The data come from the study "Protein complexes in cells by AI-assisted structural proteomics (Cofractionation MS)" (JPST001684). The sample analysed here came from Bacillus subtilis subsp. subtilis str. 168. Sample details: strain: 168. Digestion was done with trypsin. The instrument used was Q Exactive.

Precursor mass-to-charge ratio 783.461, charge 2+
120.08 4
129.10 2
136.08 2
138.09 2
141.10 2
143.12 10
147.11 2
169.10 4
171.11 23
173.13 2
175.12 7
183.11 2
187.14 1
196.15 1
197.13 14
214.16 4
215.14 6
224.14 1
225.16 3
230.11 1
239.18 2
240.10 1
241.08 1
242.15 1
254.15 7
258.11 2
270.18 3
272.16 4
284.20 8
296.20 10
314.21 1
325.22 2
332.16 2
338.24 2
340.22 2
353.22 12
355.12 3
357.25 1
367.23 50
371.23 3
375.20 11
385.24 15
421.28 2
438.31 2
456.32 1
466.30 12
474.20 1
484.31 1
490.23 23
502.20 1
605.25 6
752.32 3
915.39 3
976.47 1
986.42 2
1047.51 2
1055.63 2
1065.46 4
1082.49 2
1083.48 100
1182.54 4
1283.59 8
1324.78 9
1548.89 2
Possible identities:
  QLPTASHFVLILAR, possible, 60%
Fragment matches:
* 120.08 = imm F
* 175.12 = y1
* 214.16 = a2
* 224.14 = b2-18
* 242.15 = b2
* 1055.63 = y9
* 1324.78 = y12